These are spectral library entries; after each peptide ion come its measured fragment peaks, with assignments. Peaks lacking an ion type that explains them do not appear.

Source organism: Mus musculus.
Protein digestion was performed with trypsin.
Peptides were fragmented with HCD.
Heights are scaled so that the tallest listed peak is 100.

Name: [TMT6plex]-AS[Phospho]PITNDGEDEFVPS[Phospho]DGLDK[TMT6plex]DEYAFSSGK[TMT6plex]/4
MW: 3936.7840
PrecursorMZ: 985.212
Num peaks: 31
102.056 32 imm. E
120.081 100 imm. F
136.076 30 imm. Y
171.113 9 internal GL
183.150 18 internal PI-CO
211.145 8 internal PI
216.098 12 internal TN
217.083 8 internal ED-CO
230.171 92 cleaved tag
245.077 36 internal ED
302.100 11 internal DGE
370.230 35 b2-H3PO4
376.277 32 y1
433.299 39 y2
468.207 19 b2
520.331 34 y3
580.368 12 b4-H3PO4
607.363 50 y4
650.350 12 a4
678.344 58 b4
754.426 23 y5
761.381 27 b5-H2O
795.434 27 y10++
825.469 20 y6
893.436 9 b6
937.999 27 y13++
1008.462 15 b7
1078.553 60 y16-H3PO4++
1194.527 14 b9
1309.555 8 b10
1438.594 15 b11
Assignment confidence: confident

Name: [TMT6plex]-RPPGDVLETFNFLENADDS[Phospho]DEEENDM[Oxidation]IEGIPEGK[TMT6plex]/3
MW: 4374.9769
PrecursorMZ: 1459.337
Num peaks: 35
120.081 9 imm. F
227.103 2 internal PE
230.171 27 cleaved tag
330.200 2 y4++
367.162 2 internal PPGD
376.277 10 y1
376.716 5 b5++
386.272 20 b1
433.298 23 y2
547.316 2 b8++
562.341 5 y3
597.839 6 b9++
659.394 100 y4
728.392 17 b11++
735.399 2 b5-NH3
752.427 19 b5
772.479 6 y5
801.931 5 b12++
829.501 16 y6
922.992 2 b14++
936.584 2 a7
958.542 7 y7
964.582 2 b7
1065.624 2 a8
1071.624 2 y8
1073.040 2 b17++
1093.618 6 b8
1194.664 2 b9
1214.071 2 b19++
1455.774 5 b11
1574.846 2 a12
1602.842 2 b12
1687.939 2 a13
1715.917 2 b13
1844.963 2 b14
Assignment confidence: confident

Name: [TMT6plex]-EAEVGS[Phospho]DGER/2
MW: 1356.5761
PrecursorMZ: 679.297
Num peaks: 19
102.056 8 imm. E
112.088 8 imm. R-NH3
158.093 10 y1-NH3
175.120 37 y1
187.072 3 internal GE
230.171 23 cleaved tag
331.219 9 a1
359.214 16 b1
361.184 60 y3
430.251 12 b2
459.185 4 y4-NH3
531.300 4 a3
545.228 4 y5-H3PO4
559.294 26 b3
630.309 100 p-H3PO4++
658.362 11 b4
701.322 7 y7-H3PO4
899.431 14 b7-H3PO4
901.403 8 y9-H3PO4
Assignment confidence: confident